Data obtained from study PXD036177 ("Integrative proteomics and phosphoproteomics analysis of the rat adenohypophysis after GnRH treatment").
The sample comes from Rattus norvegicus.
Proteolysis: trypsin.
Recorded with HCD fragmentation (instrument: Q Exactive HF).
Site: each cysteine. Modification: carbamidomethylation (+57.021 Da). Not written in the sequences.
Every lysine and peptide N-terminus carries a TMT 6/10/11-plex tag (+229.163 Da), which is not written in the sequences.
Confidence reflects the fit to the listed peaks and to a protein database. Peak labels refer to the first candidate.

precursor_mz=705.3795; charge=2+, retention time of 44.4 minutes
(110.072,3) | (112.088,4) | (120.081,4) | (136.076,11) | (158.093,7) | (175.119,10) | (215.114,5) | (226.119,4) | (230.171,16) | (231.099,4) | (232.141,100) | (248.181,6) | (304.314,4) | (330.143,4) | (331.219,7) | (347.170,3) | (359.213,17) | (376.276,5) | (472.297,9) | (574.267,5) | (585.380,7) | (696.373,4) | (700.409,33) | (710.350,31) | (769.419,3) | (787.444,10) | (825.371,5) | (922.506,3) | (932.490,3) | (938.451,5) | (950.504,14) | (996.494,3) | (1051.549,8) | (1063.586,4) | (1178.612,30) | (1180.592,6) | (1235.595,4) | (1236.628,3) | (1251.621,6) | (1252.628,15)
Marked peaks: immonium R-17 112.088 | immonium Y 136.076 | y1-17 158.093 | y1 175.119 | y2-17 215.114 | tag ion 230.171 | y2 232.141 | y3-17 330.143 | a1 331.219 | y3 347.170 | b1 359.213 | b2 472.297 | b3 585.380 | precursor-18^2+ 696.373 | b4 700.409 | y6 710.350 | b5-18 769.419 | b5 787.444 | y7 825.371 | a6 922.506 | b6-18 932.490 | y8 938.451 | b6 950.504 | y9 1051.549 | b7 1063.586 | b8 1178.612
Rank 1: ELLDSYIDGR
Conf.: 0.99
Molecular formula: C59[13C]4H101N14[15N]O21 | Calculated monoisotopic mass: 1408.7401 Da | Share of listed intensity explained: 83% | Bonds covered: 9 of 9 | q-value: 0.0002 | Protein's organism: Rattus norvegicus | Measured neutral mass: 1408.744 Da | Stretches of unproven order: none